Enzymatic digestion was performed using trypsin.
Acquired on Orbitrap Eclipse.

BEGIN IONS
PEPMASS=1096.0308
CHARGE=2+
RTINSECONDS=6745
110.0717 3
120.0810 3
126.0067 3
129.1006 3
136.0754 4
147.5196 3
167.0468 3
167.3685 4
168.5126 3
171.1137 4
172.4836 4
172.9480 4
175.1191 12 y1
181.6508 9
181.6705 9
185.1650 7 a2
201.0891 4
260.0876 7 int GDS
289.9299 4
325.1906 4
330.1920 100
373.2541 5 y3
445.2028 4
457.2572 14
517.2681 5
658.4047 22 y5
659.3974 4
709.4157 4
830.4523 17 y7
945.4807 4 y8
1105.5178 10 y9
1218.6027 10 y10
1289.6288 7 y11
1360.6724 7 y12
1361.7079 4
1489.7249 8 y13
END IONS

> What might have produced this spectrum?
VIGDSMVEAAIC(+57.02)DGDWVVVR
Posterior probability: 0.99

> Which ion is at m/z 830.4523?
m/z 830.4523, ion y7, the last 7 residues (GDWVVVR), charge 1+.

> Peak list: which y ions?
y1, y3, y5, y7, y8, y9, y10, y11, y12 and y13.

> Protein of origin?
LexA repressor (lexA, P9WHR7), residues 156 to 175.